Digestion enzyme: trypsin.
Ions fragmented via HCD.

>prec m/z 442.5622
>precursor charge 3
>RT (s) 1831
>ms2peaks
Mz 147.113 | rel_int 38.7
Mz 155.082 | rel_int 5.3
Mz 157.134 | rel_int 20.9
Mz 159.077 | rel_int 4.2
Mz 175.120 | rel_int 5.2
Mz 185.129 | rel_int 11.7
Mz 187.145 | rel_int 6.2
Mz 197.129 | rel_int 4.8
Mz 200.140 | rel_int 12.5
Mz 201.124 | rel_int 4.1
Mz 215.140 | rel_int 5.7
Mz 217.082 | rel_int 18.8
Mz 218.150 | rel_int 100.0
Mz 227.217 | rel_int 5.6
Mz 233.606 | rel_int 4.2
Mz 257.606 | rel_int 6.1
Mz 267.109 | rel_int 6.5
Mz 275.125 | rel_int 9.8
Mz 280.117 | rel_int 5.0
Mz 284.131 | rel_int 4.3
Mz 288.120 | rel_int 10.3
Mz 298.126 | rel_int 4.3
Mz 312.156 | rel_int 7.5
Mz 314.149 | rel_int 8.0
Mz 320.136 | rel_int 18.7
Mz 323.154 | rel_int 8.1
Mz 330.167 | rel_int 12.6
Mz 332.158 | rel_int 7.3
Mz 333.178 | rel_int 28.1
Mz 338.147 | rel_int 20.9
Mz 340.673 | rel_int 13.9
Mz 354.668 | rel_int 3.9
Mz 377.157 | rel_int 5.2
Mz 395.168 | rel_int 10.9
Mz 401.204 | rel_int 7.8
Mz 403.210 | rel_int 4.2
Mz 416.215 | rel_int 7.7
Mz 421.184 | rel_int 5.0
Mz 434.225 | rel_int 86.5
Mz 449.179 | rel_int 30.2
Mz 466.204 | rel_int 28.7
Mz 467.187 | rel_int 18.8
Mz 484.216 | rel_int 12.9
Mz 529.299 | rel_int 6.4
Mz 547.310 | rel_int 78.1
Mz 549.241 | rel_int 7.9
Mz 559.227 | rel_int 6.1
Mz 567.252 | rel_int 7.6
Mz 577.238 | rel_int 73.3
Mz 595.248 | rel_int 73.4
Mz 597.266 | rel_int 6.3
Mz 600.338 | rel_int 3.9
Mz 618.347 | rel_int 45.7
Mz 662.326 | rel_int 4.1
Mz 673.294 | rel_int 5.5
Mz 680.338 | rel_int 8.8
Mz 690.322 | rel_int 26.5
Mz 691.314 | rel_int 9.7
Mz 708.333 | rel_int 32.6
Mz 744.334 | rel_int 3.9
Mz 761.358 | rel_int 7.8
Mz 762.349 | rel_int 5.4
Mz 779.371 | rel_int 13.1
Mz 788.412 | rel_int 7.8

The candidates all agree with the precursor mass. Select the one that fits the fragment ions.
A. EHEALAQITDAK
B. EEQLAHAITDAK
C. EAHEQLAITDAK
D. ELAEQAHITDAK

Answer: C
A count of matched b and y ions gives 8 for A, 9 for B, 13 for C and 6 for D.

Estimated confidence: 0.99
Annotation:
147.113 → y1+
218.150 → y2+
333.178 → y3+
434.225 → y4+
547.310 → y5+
618.347 → y6+
338.147 → b3+
467.187 → b4+
595.248 → b5+
298.126 → b5++
708.333 → b6+
354.668 → b6++
779.371 → b7+
200.140 → y2-H2O+
201.124 → y2-NH3+
416.215 → y4-H2O+
529.299 → y5-H2O+
600.338 → y6-H2O+
320.136 → b3-H2O+
449.179 → b4-H2O+
577.238 → b5-H2O+
690.322 → b6-H2O+
761.358 → b7-H2O+
762.349 → b7-NH3+
567.252 → a5+
680.338 → a6+
157.134 → int LA-CO
185.129 → int LA
187.145 → int IT-CO
197.129 → int IT-H2O
215.140 → int IT
217.082 → int TD
267.109 → int HE
288.120 → int TDA
312.156 → int ITD-H2O
330.167 → int ITD
377.157 → int HEQ-H2O
395.168 → int HEQ
401.204 → int AITD
466.204 → int AHEQ